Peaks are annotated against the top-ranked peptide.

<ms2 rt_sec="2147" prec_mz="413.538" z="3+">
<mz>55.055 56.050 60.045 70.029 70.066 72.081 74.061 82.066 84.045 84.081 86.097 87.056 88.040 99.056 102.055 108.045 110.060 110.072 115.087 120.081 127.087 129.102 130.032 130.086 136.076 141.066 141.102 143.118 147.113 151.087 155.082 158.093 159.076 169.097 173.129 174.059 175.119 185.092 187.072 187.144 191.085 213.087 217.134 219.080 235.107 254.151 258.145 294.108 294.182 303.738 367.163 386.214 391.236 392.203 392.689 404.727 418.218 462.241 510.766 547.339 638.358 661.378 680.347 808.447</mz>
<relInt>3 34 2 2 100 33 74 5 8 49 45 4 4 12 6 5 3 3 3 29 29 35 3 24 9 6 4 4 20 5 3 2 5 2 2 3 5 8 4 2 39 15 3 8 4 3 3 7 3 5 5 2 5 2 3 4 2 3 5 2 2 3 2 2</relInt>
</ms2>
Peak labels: y1 +K = 147.113; y1²⁺ = 74.061; y2 +F = 294.182; y3 +P = 391.236; y4 +R = 547.339; y5 +N = 661.378; y6 +F = 808.447; y6²⁺ = 404.727; y7²⁺ +D = 462.241; y8²⁺ +P = 510.766; b2 +M(+15.99)A = 219.080; y1-H2O = 129.102; y1-NH3 = 130.086; b2-CH4SO = 155.082; b4-CH4SO = 367.163; a2 = 191.085; prec-CH4SO³⁺ = 392.203; AP-CO internal = 141.102; AP internal = 169.097; PD-CO internal = 185.092; PD internal = 213.087; FNR internal = 418.218; immonium P = 70.066; immonium K-NH3 = 84.081; immonium N = 87.056; immonium D = 88.040; immonium F = 120.081
What it could be:
* M(+15.99)APDFNRPFK, probability 99%
Theoretical neutral mass: 1237.5914 Da | Share of listed intensity explained: 62% | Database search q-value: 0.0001 | Protein match: Amino acid:H+ symporter family (PotE) (FTRO_0030890, A0A3F3HE43) | Precursor neutral mass: 1237.592 Da | Residues the ladder does not order: M1-A2

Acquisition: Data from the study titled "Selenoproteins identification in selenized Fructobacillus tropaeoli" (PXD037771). Derived from Fructobacillus tropaeoli. Sample details: strain: CRL 2034; material: cell-free extract; medium: MRSf; time: 24 h growth; extract: size-exclusion chromatography selenium peak fraction, trypsin digest. Cleavage enzyme: trypsin. Which instrument and fragmentation? Q Exactive HF and HCD.